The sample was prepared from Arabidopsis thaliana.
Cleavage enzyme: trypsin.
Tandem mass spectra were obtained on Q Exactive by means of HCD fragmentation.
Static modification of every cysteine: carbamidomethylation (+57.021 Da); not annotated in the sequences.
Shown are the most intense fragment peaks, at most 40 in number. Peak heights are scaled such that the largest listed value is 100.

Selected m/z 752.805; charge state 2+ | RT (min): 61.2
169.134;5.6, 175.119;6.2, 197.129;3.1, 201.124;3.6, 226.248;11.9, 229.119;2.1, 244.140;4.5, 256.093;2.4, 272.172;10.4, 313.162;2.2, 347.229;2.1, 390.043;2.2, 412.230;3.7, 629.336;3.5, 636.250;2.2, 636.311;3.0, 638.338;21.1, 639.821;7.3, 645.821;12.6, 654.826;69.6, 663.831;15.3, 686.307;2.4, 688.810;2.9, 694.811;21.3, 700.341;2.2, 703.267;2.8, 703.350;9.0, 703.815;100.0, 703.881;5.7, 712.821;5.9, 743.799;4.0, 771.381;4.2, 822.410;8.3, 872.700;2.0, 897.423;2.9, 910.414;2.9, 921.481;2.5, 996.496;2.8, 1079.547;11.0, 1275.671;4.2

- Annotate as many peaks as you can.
  703.815,p-H3PO4++
175.119,y1
244.140,b2
771.381,y7
743.799,p-H2O++
412.230,b4-H3PO4
897.423,y9-H3PO4
996.496,y10-H3PO4
313.162,b3-H3PO4
636.250,b6-H3PO4
700.341,y6

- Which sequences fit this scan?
  - RSS(+79.97)VGS(+79.97)ASGFSFR (90%)
- RS(+79.97)SVGS(+79.97)ASGFSFR (5%)
The peaks do not settle the modification site.

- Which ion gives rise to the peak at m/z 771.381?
  At m/z 771.381: y7, corresponding to the last 7 residues (ASGFSFR), charge 1+.

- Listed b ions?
  b2.

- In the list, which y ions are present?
  y1, y6 and y7.